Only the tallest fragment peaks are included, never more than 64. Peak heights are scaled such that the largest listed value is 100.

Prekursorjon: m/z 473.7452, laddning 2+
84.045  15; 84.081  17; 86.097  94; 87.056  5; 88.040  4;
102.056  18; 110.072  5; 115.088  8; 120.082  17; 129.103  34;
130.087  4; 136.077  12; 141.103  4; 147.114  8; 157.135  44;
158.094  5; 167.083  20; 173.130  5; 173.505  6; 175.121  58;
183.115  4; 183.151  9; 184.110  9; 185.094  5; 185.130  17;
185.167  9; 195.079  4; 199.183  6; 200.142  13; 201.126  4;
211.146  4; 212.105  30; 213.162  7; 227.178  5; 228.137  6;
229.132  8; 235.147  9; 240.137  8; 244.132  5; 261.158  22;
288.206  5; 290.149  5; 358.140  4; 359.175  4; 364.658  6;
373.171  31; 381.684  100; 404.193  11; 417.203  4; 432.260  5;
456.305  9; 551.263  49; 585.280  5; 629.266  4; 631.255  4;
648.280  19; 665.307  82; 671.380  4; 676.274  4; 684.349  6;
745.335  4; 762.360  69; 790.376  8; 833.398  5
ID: LAPNFNDR
Estimated probability: 99%
Modified residues: none
Elemental formula: C41H63N13O13
Theoretical neutral mass: 945.4668 Da
Error: +9.5 ppm
Peaks accounted for:
84.045  15 (none); 84.081  17 (none); 86.097  94 (L/I immonium); 87.056  5 (N immonium); 88.040  4 (D immonium);
102.056  18 (none); 110.072  5 (none); 115.088  8 (none); 120.082  17 (F immonium); 129.103  34 (none);
130.087  4 (none); 136.077  12 (none); 141.103  4 (none); 147.114  8 (none); 157.135  44 (a2);
158.094  5 (y1-NH3); 167.083  20 (none); 173.130  5 (none); 173.505  6 (none); 175.121  58 (y1);
183.115  4 (none); 183.151  9 (none); 184.110  9 (int PN-CO); 185.094  5 (none); 185.130  17 (b2);
185.167  9 (none); 195.079  4 (none); 199.183  6 (none); 200.142  13 (none); 201.126  4 (none);
211.146  4 (none); 212.105  30 (int PN); 213.162  7 (none); 227.178  5 (none); 228.137  6 (none);
229.132  8 (none); 235.147  9 (none); 240.137  8 (none); 244.132  5 (none); 261.158  22 (none);
288.206  5 (none); 290.149  5 (y2); 358.140  4 (none); 359.175  4 (int PNF); 364.658  6 (none);
373.171  31 (y6-NH3²⁺); 381.684  100 (y6²⁺); 404.193  11 (y3); 417.203  4 (y7²⁺); 432.260  5 (none);
456.305  9 (none); 551.263  49 (y4); 585.280  5 (none); 629.266  4 (none); 631.255  4 (none);
648.280  19 (y5-NH3); 665.307  82 (y5); 671.380  4 (none); 676.274  4 (none); 684.349  6 (none);
745.335  4 (y6-NH3); 762.360  69 (y6); 790.376  8 (none); 833.398  5 (y7)

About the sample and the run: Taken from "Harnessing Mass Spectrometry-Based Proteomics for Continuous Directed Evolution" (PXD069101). Sampled organism(s): Saccharomyces cerevisiae. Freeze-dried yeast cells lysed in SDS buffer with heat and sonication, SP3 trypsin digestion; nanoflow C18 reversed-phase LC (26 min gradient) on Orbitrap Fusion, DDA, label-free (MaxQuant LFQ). Experimental condition: method: nano C18 LC, Orbitrap Fusion DDA, label-free. Digestion of the proteins employed trypsin. The method of fragmentation was HCD.